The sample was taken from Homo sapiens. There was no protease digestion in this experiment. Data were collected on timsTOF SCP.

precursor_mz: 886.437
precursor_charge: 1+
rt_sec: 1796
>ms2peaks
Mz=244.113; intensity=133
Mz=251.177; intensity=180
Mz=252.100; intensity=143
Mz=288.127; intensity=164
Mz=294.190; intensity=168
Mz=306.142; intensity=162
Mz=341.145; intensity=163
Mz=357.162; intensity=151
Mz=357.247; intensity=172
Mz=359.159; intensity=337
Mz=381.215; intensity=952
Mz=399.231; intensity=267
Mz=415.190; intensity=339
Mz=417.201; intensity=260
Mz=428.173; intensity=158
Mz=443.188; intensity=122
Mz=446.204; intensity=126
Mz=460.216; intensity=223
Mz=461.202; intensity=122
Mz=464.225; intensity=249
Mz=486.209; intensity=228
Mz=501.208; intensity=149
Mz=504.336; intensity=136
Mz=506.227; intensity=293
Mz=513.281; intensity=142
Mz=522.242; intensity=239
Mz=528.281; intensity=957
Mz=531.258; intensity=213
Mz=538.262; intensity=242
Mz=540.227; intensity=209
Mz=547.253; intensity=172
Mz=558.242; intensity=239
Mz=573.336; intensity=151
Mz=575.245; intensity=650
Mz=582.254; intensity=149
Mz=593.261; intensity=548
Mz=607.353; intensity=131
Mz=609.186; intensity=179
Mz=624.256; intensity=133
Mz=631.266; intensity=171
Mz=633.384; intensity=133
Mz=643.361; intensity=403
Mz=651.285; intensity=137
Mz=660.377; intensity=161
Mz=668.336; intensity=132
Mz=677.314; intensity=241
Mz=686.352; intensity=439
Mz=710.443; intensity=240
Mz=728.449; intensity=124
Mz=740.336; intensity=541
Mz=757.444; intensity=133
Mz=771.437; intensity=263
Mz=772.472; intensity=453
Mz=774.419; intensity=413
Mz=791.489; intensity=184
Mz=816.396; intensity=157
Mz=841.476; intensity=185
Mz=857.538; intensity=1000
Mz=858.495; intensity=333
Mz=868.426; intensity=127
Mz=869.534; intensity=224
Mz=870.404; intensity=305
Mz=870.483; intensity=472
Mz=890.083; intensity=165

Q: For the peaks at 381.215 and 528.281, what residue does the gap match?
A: Observed difference: 147.066. Matching residue: phenylalanine (F). Residue mass: 147.068.

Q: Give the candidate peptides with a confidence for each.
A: AESAFSFK (98%)

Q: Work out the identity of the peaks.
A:
- 288.13: b3
- 294.19: y2
- 306.14: internal SAF
- 341.15: b4-H2O
- 359.16: b4
- 381.22: y3
- 506.23: b5
- 528.28: y4
- 575.25: b6-H2O
- 593.26: b6
- 668.34: y6-H2O
- 686.35: y6
- 740.34: b7
- 868.43: parent-H2O